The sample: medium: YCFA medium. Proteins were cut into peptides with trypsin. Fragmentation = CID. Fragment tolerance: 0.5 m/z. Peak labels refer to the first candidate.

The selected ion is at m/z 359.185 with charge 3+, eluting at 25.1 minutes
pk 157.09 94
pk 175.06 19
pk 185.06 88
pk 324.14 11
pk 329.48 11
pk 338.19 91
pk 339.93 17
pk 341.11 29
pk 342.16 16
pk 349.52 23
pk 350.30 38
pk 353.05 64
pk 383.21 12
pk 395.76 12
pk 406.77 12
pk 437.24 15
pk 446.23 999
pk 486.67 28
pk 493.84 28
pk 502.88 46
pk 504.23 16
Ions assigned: 446.23 (y(7)²⁺), 157.09 (a(2)), 338.19 (y(5)²⁺), 185.06 (b(2)), 502.88 (y(8)²⁺), 493.84 (y(8)-H2O²⁺)
Best hit: AITDYHEVK [0.95]
Monoisotopic mass: 1074.5346 Da; Matched intensity: 81%; Protein: Phosphoglucomutase (SAMN02745229_04039, A0A1M6G7G0); Location: 181-189; Order taken from the database: T3-D4, Y5-K9